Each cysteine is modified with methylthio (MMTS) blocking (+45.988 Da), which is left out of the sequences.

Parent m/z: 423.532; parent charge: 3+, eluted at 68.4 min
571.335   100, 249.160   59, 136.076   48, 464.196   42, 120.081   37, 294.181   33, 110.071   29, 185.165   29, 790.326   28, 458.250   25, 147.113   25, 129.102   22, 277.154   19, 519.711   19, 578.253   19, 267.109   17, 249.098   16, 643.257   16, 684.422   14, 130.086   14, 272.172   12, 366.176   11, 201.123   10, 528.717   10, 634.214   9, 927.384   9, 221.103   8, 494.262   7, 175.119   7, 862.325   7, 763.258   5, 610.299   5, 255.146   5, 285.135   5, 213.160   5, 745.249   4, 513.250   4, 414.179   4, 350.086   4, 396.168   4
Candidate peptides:
1) LVEHFCAEFK | confident
Modified residues: only the fixed ones
Elemental formula: C58H85N13O15S2
Protein match: Heat shock protein 105 kDa (Hsph1, Q66HA8)
Protein's organism: Rattus norvegicus
Residues whose order the peaks leave open: A7-E8
Peaks accounted for:
y1 +K 147.113
y2 +F 294.181
y4 +AE 494.262
y5 +C 643.257
y6 +F 790.326
y7 +H 927.384
y7++ 464.196
y8++ +E 528.717
y9++ +V 578.253
b2 +LV 213.160
y1-H2O 129.102
y1-NH3 130.086
y2-NH3 277.154
y8-H2O++ 519.711
a2 185.165
int EH-H2O 249.098
int EH 267.109
int HF 285.135
int CAE 350.086
int VEH 366.176
int EHF-H2O 396.168
int EHF 414.179
int VEHF 513.250
immonium H 110.071
immonium F 120.081

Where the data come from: Origin (species): Rattus norvegicus. The sample: strain: BXH6 recombinant inbred; material: liver; genotype: Tuft1 nonsense mutant. Digest: trypsin. The spectra come from Orbitrap Exploris 480, and fragmentation was by HCD.